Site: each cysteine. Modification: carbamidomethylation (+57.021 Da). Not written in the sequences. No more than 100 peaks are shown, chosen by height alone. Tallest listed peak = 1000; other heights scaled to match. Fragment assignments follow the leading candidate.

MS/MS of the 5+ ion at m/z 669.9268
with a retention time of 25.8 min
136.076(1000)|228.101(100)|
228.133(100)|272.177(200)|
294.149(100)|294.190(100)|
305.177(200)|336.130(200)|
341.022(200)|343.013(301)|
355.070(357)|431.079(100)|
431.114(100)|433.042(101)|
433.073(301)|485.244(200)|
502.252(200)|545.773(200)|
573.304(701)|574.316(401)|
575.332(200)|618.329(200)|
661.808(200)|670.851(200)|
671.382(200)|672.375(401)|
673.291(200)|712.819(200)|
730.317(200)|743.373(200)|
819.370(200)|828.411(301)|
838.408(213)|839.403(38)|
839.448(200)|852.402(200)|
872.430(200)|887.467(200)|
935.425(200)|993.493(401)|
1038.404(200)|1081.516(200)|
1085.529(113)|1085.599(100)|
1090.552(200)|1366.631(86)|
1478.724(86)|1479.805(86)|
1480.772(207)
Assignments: 573.304 y5, 672.375 y6 +V, 887.467 y8 +QS, 485.244 b4, 839.448 b7 +RPT, 1478.724 b12, 272.177 a2, 136.076 imm Y
Shortlist:
* LWNARPTTEFDFGKFNAGDYQQSVAAQQR, 60%
* something unlisted, 40%

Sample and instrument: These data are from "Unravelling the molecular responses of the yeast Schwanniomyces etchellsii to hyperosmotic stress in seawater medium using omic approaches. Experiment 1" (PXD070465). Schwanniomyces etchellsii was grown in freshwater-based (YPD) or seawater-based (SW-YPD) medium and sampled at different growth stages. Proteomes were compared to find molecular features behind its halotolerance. Sample details: organism: Schwanniomyces etchellsii; strain: CECT 11406; material: yeast cells. The protease here was trypsin. Instrument used: TripleTOF 6600+.